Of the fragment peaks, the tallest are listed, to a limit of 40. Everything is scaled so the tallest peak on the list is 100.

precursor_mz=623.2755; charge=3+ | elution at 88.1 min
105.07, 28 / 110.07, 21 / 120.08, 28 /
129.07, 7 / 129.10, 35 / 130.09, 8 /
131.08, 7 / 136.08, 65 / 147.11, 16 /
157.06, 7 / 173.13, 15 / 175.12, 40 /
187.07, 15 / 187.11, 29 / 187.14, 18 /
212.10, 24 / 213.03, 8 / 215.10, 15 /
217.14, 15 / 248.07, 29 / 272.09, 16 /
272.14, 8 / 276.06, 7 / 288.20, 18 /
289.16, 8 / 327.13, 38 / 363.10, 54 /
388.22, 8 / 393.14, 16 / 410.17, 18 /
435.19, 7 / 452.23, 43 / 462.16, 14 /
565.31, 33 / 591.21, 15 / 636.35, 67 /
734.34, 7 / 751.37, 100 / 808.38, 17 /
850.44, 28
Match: SC[Carbamidomethyl]DVEPNDTVDALYNR, very high, 99%
PTMs: carbamidomethylation on C2 | Calculated monoisotopic mass: 1866.8054 Da | Mass error: -0.4 ppm | Share of listed intensity explained: 67% | Cleavages seen: 11 of 15 | Protein match: Mitochondrial 10-formyltetrahydrofolate dehydrogenase (ALDH1L2, Q3SY69) | Taxon: Homo sapiens | Precursor neutral mass: 1866.805 Da
Matched peaks: 136.08: immonium Y | 175.12: y1+ | 187.07: int. DA | 187.11: int. DV-CO | 212.10: int. PN | 215.10: int. DV | 248.07: b2+ | 272.14: y2-NH3+ | 276.06: int. C[Carbamidomethyl]D | 289.16: y2+ | 327.13: int. PND | 363.10: b3+ | 452.23: y3+ | 462.16: b4+ | 565.31: y4+ | 591.21: b5+ | 636.35: y5+ | 734.34: y6-NH3+ | 751.37: y6+ | 850.44: y7+

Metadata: This sample is of Homo sapiens origin. Sample details: material: primary fibroblasts; treatment: untreated control; extract: cytoplasmic fraction; method: LC-MS/MS data-dependent, Q Exactive, label-free. Protein digestion was performed with trypsin. Fragmentation | HCD.